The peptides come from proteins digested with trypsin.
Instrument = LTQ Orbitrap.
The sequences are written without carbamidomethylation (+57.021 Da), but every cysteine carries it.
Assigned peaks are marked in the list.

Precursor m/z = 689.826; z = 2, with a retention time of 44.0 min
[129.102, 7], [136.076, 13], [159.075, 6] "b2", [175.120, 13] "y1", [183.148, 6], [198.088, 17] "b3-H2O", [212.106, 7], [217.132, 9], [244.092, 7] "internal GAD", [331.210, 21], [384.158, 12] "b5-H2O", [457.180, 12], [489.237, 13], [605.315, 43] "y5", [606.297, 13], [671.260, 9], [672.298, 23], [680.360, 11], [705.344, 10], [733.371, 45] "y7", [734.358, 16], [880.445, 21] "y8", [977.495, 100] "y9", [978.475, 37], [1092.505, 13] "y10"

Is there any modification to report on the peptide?
No, nothing to report.

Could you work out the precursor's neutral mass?
A neutral mass of 1377.637 Da follows from (m/z − 1.00728) × 2.

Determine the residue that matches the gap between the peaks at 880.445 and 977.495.
Gap of 97.050 observed, consistent with residue mass 97.053 for proline (P).

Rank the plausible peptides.
GTGADPFGAPTMTR
How sure: almost certain, 99%